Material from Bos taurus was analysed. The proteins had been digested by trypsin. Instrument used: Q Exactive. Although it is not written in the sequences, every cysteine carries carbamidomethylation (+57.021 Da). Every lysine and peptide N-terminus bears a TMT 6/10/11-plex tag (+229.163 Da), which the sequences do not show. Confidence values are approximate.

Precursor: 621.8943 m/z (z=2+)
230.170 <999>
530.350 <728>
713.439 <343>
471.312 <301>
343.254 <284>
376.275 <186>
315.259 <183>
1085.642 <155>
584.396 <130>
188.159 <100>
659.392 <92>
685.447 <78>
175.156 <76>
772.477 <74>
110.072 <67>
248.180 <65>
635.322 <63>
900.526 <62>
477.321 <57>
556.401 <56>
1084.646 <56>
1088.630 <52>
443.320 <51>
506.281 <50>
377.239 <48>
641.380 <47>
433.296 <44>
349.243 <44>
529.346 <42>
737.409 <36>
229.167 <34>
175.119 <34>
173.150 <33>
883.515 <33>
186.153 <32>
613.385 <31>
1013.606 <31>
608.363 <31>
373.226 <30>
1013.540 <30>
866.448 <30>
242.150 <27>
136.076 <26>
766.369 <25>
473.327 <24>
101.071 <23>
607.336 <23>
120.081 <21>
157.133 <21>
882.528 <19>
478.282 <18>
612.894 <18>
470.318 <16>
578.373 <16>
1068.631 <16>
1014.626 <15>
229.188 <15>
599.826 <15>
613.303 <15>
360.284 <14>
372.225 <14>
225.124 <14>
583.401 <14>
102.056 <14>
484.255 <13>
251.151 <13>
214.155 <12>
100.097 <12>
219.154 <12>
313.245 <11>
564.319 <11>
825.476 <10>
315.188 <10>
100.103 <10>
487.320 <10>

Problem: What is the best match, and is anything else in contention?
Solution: LQLEPGK 99%

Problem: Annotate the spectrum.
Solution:
imm. Q	101.07
imm. E	102.06
internal-QL-CO	214.16
whole tag	230.17
internal-QL	242.15
a1	315.26
b1	343.25
y1	376.28
y2	433.30
a2	443.32
b2	471.31
y3	530.35
a3	556.40
b3	584.40
precursor-H2O^2	612.89
precursor-NH3^2	613.39
y4-H2O	641.38
y4	659.39
a4	685.45
b4	713.44
y5	772.48
y6-H2O	882.53
y6-NH3	883.52
y6	900.53

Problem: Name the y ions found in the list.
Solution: y1, y2, y3, y4, y5 and y6.

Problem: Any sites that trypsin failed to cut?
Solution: It has none.